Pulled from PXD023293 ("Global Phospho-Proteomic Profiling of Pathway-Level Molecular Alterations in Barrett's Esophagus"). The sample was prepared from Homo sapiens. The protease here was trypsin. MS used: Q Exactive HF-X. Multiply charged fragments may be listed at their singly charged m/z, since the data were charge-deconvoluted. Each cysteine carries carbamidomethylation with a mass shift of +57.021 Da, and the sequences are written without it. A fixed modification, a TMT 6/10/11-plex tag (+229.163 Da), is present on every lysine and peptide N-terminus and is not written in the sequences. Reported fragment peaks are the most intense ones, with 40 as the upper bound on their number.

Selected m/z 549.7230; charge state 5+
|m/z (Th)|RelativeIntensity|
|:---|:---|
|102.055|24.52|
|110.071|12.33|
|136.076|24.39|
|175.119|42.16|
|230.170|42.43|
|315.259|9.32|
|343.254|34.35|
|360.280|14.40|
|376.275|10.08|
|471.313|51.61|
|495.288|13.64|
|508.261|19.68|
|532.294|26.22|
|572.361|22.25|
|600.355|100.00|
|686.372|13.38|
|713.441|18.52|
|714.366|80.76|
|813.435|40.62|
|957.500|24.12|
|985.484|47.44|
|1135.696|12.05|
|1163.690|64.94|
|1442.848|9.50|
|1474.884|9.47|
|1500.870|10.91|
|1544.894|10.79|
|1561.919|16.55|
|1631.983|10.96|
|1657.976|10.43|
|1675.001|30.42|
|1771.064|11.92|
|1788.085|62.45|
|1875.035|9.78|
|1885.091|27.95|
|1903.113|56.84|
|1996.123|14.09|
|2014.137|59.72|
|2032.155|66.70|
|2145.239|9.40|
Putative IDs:
#1 IQELEDLLAKEKDNSRR: 99%
Mods: only the fixed ones
Molecular formula: C110[13C]12H209N30[15N]3O37
Monoisotopic mass: 2743.5801 Da
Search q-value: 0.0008
Source protein: Lamin-B1 (LMNB1, P20700)
Position in protein: 321-337
Organism: Homo sapiens
Observed mass: 2743.579 Da
Residues whose order the peaks leave open: A9-D13, N14-R16
Assigned peaks:
175.119 y1
532.294 y4
1561.919 y9
1675.001 y10
1788.085 y11
1903.113 y12
2032.155 y13
2145.239 y14
343.254 b1
471.313 b2
600.355 b3
713.441 b4
957.500 b6
1544.894 y9-NH3
1657.976 y10-NH3
1771.064 y11-NH3
1885.091 y12-H2O
2014.137 y13-H2O
315.259 a1
572.361 a3
102.055 immonium E
230.170 cleaved tag